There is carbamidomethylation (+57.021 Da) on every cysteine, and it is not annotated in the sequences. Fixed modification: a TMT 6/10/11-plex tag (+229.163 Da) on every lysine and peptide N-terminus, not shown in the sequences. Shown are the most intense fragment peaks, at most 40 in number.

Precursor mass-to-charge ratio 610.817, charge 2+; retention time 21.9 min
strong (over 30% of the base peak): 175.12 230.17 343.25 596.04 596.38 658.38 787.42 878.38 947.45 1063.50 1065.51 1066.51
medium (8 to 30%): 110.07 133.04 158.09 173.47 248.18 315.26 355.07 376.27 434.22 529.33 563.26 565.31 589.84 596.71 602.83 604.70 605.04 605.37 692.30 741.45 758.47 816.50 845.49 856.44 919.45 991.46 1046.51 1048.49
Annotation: y1 (175.12), y3 (434.22), y8 (878.38), b1 (343.25), b6 (787.42), b7 (947.45), b8 (1046.51), y1-NH3 (158.09), a1 (315.26), a7 (919.45), imm(C(cam)) (133.04), whole tag (230.17)
Proposed peptides: {"LNSGEGCVR": "leaning, 80%", "LNSGGECVR": "doubtful, 5%"}

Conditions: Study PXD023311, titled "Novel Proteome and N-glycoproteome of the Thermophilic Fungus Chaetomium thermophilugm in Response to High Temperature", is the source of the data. The specimen is from Thermochaetoides thermophila. Sample details: strain: CGMCC 3.17990; material: mycelium; medium: CCM medium; time: 3 days growth; temperature: 30, 50 and 55 °C mixed in one TMT set; fraction: 14. Cleavage enzyme: trypsin. For these measurements the instrument was Q Exactive Plus and fragmentation was done by HCD.